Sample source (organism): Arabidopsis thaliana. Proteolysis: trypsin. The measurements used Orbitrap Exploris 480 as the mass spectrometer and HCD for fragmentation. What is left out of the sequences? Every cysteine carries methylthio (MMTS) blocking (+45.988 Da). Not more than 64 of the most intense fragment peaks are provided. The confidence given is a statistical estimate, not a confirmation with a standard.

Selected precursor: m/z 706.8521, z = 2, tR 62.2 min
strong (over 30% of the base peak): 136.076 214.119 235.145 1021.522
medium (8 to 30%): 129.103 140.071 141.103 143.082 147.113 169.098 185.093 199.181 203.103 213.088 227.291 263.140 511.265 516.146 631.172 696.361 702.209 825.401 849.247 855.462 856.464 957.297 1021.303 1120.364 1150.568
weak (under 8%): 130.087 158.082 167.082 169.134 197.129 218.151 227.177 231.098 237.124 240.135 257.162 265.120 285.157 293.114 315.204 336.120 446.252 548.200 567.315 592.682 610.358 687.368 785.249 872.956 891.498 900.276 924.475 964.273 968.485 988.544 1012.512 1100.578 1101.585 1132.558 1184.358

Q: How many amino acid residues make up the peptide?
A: The peptide is 12 residues long.

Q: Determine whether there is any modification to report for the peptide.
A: No, nothing to report.

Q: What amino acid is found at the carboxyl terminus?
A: It is lysine (K).

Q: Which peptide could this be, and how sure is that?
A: VYEPVEEGSYIK [99%]

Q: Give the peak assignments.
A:
136.076 → Y immonium
1021.522 → y9+
235.145 → a2+
263.140 → b2+
825.401 → y7+
147.113 → y1+
129.103 → y1-H2O+
1150.568 → y10+
511.265 → y9++
696.361 → y6+
567.315 → y5+
1132.558 → y10-H2O+
130.087 → y1-NH3+
924.475 → y8+

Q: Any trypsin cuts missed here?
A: No.

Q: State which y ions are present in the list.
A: y1, y5, y6, y7, y8, y9 and y10.